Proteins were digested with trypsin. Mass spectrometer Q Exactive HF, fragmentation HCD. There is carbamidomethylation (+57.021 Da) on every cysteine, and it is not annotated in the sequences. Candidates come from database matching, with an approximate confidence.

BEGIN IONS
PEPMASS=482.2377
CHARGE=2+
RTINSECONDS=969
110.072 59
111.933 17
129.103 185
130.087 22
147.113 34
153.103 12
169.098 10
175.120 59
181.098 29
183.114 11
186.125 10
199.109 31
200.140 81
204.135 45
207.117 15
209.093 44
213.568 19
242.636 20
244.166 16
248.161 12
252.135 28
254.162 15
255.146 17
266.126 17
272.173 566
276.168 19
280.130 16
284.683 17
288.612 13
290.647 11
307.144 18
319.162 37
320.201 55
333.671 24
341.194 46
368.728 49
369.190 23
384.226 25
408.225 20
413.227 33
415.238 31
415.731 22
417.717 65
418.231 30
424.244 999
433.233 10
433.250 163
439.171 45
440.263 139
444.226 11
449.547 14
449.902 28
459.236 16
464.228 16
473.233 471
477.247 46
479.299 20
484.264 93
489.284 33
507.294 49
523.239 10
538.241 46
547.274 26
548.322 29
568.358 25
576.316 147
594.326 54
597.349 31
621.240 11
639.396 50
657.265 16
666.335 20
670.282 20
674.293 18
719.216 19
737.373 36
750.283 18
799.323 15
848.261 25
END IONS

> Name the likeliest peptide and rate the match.
EPAKVS[Phospho]PR (99%)

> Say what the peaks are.
int. PA 169.098, y1 175.120, a2 199.109, int. AK 200.140, b2-18 209.093, y2-18 254.162, y2-17 255.146, y2 272.173, b3-18 280.130, y5-98^2 284.683, y6-98^2 320.201, y5^2 333.671, y3-98 341.194, y7-98^2 368.728, y6^2 369.190, b4-18 408.225, y7^2 417.717, p-98^2 433.250, y3 439.171, y4-98 440.263, p-18^2 473.233, b5-18 507.294, y4 538.241, y5-98 568.358, b6-98 594.326, y6-98 639.396, y5 666.335, b6-18 674.293, y6 737.373

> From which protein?
Synaptopodin (SYNPO, Q8N3V7), residues 823 to 830.

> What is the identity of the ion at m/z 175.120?
m/z 175.120: y1, the last residue (R), charge 1+.